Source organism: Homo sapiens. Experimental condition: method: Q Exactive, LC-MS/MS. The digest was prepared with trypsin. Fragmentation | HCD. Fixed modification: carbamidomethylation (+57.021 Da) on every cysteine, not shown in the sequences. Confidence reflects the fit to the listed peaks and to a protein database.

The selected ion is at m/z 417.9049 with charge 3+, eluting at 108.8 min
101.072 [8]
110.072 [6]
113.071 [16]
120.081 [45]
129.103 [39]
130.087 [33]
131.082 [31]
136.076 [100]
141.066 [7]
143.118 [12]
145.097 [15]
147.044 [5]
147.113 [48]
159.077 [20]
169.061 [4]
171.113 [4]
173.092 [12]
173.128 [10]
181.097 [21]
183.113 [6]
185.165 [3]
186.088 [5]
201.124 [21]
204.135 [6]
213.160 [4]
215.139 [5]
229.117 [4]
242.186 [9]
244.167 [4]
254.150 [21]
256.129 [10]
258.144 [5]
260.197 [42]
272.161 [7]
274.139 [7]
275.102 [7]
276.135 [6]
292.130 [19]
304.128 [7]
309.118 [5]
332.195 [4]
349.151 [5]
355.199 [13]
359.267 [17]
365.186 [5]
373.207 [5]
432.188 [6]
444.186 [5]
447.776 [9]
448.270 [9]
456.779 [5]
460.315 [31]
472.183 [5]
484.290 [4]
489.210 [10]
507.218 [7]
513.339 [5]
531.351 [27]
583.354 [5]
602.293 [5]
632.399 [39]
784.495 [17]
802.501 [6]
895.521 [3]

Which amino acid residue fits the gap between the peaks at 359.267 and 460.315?
Gap 101.048: threonine (T), residue mass 101.048.

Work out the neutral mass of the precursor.
In daltons, 1250.693, from (m/z − 1.00728) × 3.

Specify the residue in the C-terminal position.
K (lysine).

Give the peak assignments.
* 147.11 = y1 +K
* 260.20 = y2 +L
* 359.27 = y3 +V
* 460.32 = y4 +T
* 531.35 = y5 +A
* 632.40 = y6 +T
* 802.50 = y8 +GL
* 159.08 = b2 +GT
* 507.22 = b5 +YQG
* 129.10 = y1-H2O
* 130.09 = y1-NH3
* 242.19 = y2-H2O
* 513.34 = y5-H2O
* 784.50 = y8-H2O
* 456.78 = y9-H2O++
* 141.07 = b2-H2O
* 304.13 = b3-H2O
* 432.19 = b4-H2O
* 489.21 = b5-H2O
* 602.29 = b6-H2O
* 131.08 = a2
* 143.12 = int GL-CO
* 145.10 = int TA-CO
* 171.11 = int GL
* 173.09 = int TA
* 173.13 = int TV-CO
* 183.11 = int TV-H2O
* 185.17 = int VL-CO
* 186.09 = int QG
* 201.12 = int TV
* 213.16 = int VL
* 215.14 = int LT
* 254.15 = int GLT-H2O
* 256.13 = int TAT-H2O
* 272.16 = int GLT
* 274.14 = int TAT
* 292.13 = int YQ
* 349.15 = int YQG
* 373.21 = int TATV
* 101.07 = immonium Q
* 136.08 = immonium Y

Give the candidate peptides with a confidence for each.
GTYQGLTATVLK
Confidence: almost certain, 99%
Could also be: -

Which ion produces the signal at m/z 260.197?
The peak at m/z 260.197 comes from y2, that is, the last 2 residues (LK), charge 1+.

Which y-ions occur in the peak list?
y1, y2, y3, y4, y5, y6 and y8.